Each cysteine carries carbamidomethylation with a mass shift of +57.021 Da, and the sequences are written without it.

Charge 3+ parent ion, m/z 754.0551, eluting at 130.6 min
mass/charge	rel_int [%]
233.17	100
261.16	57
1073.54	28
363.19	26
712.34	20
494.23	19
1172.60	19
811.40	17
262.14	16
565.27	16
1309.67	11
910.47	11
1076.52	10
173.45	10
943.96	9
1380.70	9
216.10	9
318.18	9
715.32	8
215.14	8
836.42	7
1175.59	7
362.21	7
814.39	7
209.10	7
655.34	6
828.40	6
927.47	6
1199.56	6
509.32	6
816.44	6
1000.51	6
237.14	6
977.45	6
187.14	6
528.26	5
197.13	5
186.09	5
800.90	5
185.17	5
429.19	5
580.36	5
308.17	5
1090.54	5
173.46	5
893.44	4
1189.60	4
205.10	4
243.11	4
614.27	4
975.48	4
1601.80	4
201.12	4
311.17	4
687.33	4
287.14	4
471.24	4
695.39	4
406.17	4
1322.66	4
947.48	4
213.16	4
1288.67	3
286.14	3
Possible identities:
1. IFITNAGYAHVYVVFAMTDK [99%]
PTMs: none
Chemical formula: C107H158N24O28S
Calculated monoisotopic mass: 2259.1398 Da
Share of listed intensity explained: 75%
Backbone bonds with an ion: 16 of 19
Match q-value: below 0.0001
Source protein: Acyl-CoA dehydrogenase, C-terminal domain protein (bcd2, D5RDU9)
Location: 157-176
Observed mass: 2259.143 Da
Order not fixed by the main ion series: I1-F2, G7-Y8, D19-K20
Marked peaks:
* 233.17 = a2
* 261.16 = b2
* 1073.54 = y9
* 363.19 = y3
* 712.34 = y6
* 494.23 = y4
* 1172.60 = y10
* 811.40 = y7
* 262.14 = y2
* 565.27 = y5
* 1309.67 = y11
* 910.47 = y8
* 943.96 = y17^2+
* 1380.70 = y12
* 216.10 = internal-TN
* 318.18 = internal-VFA
* 215.14 = internal-IT
* 836.42 = y15^2+
* 362.21 = internal-FIT
* 209.10 = internal-AH
* 655.34 = y11^2+
* 1000.51 = y18^2+
* 237.14 = internal-HV
* 187.14 = internal-IT-28
* 197.13 = internal-IT-18
* 186.09 = internal-NA
* 800.90 = y14^2+
* 429.19 = internal-GYAH
* 308.17 = internal-AHV
* 893.44 = y16^2+
* 243.11 = internal-NAG
* 287.14 = internal-TNA
* 471.24 = internal-YAHV
* 406.17 = internal-NAGY

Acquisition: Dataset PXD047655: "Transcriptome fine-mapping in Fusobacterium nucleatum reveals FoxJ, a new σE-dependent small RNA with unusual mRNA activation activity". Derived from Fusobacterium nucleatum subsp. nucleatum ATCC 23726. Sample details: strain: ATCC 23726; material: cells; genome: NZ_CP028109.1. The enzyme used for digestion was trypsin. Acquired on Orbitrap Fusion with HCD.